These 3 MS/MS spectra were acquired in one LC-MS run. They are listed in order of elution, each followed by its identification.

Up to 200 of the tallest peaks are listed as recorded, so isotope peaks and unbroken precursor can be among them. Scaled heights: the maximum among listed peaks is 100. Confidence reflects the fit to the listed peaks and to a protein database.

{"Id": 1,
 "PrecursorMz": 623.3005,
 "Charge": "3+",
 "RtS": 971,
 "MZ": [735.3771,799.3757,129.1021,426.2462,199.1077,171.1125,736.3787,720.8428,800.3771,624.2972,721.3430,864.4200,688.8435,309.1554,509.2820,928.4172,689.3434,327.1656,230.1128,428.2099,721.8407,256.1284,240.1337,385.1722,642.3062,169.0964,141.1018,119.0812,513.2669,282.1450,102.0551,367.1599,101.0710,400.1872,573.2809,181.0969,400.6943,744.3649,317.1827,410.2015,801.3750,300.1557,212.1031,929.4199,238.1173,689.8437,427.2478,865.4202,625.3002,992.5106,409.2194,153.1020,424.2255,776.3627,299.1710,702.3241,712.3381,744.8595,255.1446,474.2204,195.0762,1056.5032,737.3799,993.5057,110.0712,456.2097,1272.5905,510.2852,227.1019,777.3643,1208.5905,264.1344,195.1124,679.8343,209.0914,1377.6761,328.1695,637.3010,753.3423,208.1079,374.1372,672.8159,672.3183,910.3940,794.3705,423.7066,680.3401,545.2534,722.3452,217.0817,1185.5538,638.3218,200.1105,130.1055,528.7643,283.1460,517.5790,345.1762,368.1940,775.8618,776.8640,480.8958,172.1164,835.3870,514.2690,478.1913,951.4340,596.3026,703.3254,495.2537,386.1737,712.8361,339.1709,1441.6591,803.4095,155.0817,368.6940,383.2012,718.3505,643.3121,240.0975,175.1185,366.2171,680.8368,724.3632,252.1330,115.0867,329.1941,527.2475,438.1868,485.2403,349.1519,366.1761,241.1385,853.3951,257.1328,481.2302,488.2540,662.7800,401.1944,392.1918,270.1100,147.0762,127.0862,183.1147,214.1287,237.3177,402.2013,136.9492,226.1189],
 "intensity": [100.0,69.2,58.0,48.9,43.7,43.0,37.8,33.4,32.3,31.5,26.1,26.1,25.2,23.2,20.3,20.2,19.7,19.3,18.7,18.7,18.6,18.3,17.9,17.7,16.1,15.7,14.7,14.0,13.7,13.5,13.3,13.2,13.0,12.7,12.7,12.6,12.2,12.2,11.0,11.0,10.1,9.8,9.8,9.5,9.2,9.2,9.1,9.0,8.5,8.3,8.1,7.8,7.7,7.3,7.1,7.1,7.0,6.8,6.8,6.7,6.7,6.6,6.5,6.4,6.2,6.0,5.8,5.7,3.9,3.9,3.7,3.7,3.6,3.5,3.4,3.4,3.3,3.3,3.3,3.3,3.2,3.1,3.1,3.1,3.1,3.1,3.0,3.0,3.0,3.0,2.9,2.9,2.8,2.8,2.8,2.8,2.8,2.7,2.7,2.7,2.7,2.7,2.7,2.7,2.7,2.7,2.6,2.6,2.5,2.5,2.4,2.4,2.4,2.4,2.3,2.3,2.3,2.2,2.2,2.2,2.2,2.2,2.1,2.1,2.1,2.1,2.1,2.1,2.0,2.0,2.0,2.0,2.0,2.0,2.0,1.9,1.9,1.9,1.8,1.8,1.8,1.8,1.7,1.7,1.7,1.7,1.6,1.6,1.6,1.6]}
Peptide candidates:
1) TPTQPASEKEPEM(+15.99)PGPR [secure]
Theoretical neutral mass: 1866.8782 Da
Share of listed intensity explained: 71%
Residues whose order the peaks leave open: T1-P2, G15-P16
Ion assignments:
101.07: Imm-Q
102.06: Imm-E
171.11: a2
172.12: a2+i
175.12: y1
181.10: b2-18
199.11: b2
200.11: b2+i
238.12: PAS-18 internal
252.13: PGP internal
255.14: y2-17
256.13: PAS internal
257.13: PAS internal+i
282.15: b3-18
283.15: b3-18+i
300.16: b3
309.16: PTQ-18 internal
327.17: PTQ internal
328.17: PTQ internal+i
329.19: y3
345.18: SEK internal
368.19: y7-64^2
368.69: y7-64^2+i
374.14: PEM(+15.99) internal
385.17: PASE internal
386.17: PASE internal+i
400.19: y7^2
409.22: y4-17
410.20: b4-18
426.25: y4
427.25: y4+i
428.21: b4
474.22: SEKE internal
495.25: PTQPA internal
509.28: y5-64
510.29: y5-64+i
513.27: PASEK internal
514.27: PASEK internal+i
528.76: y9^2
573.28: y5
596.30: b6
638.32: y6-64
642.31: PASEKE internal
643.31: PASEKE internal+i
672.32: y12^2
672.82: y12^2+i
688.84: y13-64^2
689.34: y13-64^2+i
689.84: y13-64^2+2i
702.32: y6
703.33: y6+i
712.34: y13-17^2
712.84: y13-17^2+i
720.84: y13^2
721.34: y13^2+i
721.84: y13^2+2i
722.35: y13^2+3i
735.38: y7-64
736.38: y7-64+i
737.38: y7-64+2i
775.86: y14-18^2
776.36: y14-17^2
776.86: y14-17^2+i
777.36: y14-17^2+2i
794.37: b8-18
799.38: y7
800.38: y7+i
801.38: y7+2i
835.39: y15^2
864.42: y8-64
865.42: y8-64+i
928.42: y8
929.42: y8+i
992.51: y9-64
993.51: y9-64+i
1056.50: y9
1185.55: y10
1208.59: y11-64
1272.59: y11

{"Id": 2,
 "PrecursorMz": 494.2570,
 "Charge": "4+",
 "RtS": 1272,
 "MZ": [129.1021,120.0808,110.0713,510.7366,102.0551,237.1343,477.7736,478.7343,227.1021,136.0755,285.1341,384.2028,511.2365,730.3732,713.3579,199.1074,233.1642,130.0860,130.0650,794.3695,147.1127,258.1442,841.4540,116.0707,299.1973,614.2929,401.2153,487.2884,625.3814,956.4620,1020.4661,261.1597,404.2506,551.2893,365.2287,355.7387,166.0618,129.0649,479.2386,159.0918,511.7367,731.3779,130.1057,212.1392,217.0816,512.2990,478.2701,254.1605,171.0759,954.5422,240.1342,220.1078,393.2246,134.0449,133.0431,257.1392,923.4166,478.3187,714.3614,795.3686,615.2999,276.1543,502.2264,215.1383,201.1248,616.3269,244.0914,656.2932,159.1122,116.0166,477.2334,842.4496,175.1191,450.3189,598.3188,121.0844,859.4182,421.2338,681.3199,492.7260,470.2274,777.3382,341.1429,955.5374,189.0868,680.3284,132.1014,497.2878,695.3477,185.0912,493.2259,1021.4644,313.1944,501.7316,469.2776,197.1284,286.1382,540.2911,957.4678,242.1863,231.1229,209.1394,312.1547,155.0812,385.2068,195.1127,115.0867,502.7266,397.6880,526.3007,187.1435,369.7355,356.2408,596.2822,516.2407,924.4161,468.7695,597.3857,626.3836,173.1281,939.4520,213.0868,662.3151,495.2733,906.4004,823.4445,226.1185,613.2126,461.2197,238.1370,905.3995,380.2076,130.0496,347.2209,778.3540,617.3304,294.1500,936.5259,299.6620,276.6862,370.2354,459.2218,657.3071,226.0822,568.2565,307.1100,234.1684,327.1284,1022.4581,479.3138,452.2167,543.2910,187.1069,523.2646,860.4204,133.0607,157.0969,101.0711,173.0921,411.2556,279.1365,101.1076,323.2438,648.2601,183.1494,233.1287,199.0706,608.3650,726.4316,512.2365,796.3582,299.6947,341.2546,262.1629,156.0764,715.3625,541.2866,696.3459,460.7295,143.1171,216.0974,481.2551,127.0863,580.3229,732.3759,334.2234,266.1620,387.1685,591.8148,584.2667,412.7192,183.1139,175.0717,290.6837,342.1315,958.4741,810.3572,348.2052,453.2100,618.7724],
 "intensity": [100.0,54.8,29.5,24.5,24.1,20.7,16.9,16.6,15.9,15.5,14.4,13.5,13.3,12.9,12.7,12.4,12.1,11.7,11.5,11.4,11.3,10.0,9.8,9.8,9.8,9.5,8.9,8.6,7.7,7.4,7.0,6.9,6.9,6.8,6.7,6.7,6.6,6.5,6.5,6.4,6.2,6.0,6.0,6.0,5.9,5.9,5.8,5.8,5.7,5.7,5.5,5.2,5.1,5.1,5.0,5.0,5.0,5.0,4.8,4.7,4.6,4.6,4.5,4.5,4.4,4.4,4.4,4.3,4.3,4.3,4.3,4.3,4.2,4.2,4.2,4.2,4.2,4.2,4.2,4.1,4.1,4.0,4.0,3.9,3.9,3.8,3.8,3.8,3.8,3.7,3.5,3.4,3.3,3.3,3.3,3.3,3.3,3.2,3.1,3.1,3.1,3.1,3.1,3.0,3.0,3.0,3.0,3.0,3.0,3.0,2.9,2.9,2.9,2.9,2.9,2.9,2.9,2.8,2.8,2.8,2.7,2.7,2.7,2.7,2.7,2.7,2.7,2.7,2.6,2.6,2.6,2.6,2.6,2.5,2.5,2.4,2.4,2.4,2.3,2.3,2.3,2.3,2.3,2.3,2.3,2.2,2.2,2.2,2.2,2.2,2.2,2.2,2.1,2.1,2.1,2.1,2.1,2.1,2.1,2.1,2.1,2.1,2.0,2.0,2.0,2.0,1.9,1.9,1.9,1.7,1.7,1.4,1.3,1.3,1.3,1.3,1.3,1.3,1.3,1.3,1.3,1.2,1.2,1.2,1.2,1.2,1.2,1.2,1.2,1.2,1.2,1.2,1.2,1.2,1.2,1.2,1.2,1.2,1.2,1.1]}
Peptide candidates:
1) LKVHFLTDPENEM(+15.99)KEK [secure]
Theoretical neutral mass: 1972.9928 Da
Share of listed intensity explained: 52%
Residues whose order the peaks leave open: L1-K2, H4-F5, T7-D8
Ion assignments:
101.11: Imm-K
102.06: Imm-E
110.07: Imm-H
120.08: Imm-F
121.08: Imm-F+i
129.10: y1-18
130.09: y1-17
147.11: y1
242.19: b2
258.14: y2-18
276.15: y2
313.19: b5^2
323.24: b3-18
341.14: PEN internal
341.25: b3
342.13: DPE internal
365.23: KVH internal
369.74: b6^2
370.24: b6^2+i
384.20: VHF internal
385.21: VHF internal+i
397.69: y6^2
404.25: y3
411.26: b7-18^2
453.21: y7-18^2
468.77: b8-18^2
477.23: FLTD internal
477.77: b8^2
478.73: y8-64^2
479.24: y8-64^2+i
487.29: y4-64
497.29: VHFL internal
501.73: y8-18^2
502.23: y8-17^2
502.73: y8-17^2+i
510.74: y8^2
511.24: y8^2+i
511.74: y8^2+2i
512.24: y8^2+3i
512.30: KVHF internal
526.30: b9^2
551.29: y4
597.39: a5
616.33: y5-64
617.33: y5-64+i
618.77: y10^2
625.38: b5
626.38: b5+i
662.32: y5-18
680.33: y5
730.37: y6-64
731.38: y6-64+i
732.38: y6-64+2i
777.34: y6-17
794.37: y6
795.37: y6+i
859.42: y7-64
860.42: y7-64+i
905.40: y7-18
906.40: y7-18+i
923.42: y7
924.42: y7+i
936.53: b8-18
954.54: b8
955.54: b8+i
956.46: y8-64
957.47: y8-64+i
958.47: y8-64+2i
1020.47: y8
1021.46: y8+i

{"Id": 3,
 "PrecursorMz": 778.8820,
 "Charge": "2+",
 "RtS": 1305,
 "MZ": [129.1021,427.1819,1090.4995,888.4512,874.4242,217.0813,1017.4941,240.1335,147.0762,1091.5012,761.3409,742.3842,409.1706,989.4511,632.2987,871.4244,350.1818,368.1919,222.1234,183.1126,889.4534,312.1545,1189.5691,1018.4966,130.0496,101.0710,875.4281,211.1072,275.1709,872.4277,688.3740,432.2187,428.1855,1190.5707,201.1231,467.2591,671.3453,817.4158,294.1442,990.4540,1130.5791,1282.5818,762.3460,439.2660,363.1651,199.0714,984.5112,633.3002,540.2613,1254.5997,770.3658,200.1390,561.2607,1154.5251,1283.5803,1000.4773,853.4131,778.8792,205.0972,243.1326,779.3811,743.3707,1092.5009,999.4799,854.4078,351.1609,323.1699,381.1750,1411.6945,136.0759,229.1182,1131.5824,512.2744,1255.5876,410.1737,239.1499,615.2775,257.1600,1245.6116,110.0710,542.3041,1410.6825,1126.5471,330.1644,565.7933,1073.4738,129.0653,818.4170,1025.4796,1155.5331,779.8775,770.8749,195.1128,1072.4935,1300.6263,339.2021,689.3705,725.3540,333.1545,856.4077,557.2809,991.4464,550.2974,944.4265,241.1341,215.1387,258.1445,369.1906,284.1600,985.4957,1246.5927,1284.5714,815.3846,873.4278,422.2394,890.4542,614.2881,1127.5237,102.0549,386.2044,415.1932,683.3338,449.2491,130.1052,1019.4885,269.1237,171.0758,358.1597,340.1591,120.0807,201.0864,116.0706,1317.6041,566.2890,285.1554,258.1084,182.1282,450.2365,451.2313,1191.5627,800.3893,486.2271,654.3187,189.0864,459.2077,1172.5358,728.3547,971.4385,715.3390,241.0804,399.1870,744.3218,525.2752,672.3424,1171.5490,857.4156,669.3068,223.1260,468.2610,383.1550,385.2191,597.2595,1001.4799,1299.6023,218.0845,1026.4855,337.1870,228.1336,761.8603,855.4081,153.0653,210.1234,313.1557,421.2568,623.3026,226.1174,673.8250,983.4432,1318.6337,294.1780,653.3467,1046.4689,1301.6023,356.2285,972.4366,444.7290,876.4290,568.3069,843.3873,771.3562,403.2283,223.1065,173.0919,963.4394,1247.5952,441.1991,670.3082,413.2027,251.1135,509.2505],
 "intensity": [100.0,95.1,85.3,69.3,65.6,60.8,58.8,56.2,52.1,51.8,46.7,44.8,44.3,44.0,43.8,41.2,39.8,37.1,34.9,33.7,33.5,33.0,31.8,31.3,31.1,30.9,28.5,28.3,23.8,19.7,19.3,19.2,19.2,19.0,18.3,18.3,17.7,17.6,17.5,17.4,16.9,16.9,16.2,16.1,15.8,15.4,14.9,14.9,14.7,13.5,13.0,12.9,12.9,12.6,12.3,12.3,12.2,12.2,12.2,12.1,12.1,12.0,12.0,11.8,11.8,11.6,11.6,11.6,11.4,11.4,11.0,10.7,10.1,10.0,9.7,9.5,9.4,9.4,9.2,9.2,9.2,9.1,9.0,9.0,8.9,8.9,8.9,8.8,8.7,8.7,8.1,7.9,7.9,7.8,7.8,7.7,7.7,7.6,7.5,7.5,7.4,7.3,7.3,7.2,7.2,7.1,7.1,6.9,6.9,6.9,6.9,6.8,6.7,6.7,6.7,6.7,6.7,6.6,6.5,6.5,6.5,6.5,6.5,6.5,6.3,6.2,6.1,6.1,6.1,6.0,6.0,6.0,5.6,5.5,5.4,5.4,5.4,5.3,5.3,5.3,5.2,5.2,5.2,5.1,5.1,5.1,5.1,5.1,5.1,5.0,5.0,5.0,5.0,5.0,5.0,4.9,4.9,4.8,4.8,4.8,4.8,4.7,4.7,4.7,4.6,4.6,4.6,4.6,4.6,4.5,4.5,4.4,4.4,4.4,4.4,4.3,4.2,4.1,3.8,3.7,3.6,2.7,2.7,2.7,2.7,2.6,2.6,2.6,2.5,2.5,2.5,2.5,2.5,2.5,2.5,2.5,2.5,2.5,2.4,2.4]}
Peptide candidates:
1) (-17.03)-QVTDLEAEREQKQ [secure]
Theoretical neutral mass: 1555.7478 Da
Share of listed intensity explained: 41%
Residues whose order the peaks leave open: Q1-V2
Ion assignments:
101.07: Imm-Q
102.05: Imm-E
129.07: y1-18
130.05: y1-17
147.08: y1
183.11: a2
211.11: b2
257.16: y2-18
258.14: y2-17
275.17: y2
284.16: a3
294.14: b3-18
312.15: b3
313.16: b3+i
330.16: TDL internal
358.16: DLE internal
385.22: y3-18
386.20: y3-17
399.19: a4
403.23: y3
409.17: b4-18
410.17: b4-18+i
415.19: ERE internal
427.18: b4
428.19: b4+i
444.73: y7^2
459.21: TDLE internal
486.23: EAER internal
509.25: y8^2
512.27: a5
540.26: b5
542.30: REQK internal
557.28: y9-17^2
565.79: y9^2
623.30: y10^2
669.31: b6
670.31: b6+i
671.35: y5-17
672.34: y5-17+i
673.83: y11^2
688.37: y5
770.37: precursor-17^2
778.88: precursor^2
779.38: precursor^2+i
779.88: precursor^2+2i
800.39: y6-17
817.42: y6
818.42: y6+i
871.42: y7-17
872.43: y7-17+i
873.43: y7-17+2i
888.45: y7
889.45: y7+i
890.45: y7+2i
999.48: y8-18
1000.48: y8-18+i
1001.48: y8-18+2i
1017.49: y8
1018.50: y8+i
1025.48: b9
1026.49: b9+i
1130.58: y9
1131.58: y9+i
1154.53: b10
1155.53: b10+i
1245.61: y10
1254.60: a11
1282.58: b11
1283.58: b11+i
1410.68: b12
1411.69: b12+i

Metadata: Sample: Homo sapiens. HLA-DQ was affinity purified with anti-DQ antibody SPV-L3, and peptides were acid eluted and desalted on C18 tips. Analysis used nano-LC on a PepMap C18 15 cm column with a 45 min gradient, Q Exactive data-dependent MS/MS, and MaxQuant label-free quantification. Experimental condition: strain: EBV-transformed B-lymphoblastoid cell line; material: cells; medium: RPMI with 10% fetal calf serum; extract: HLA-DQ bound peptides, anti-DQ affinity purification and acid elution; method: nano-LC C18, Q Exactive data-dependent acquisition, positive mode. Fragmentation | HCD.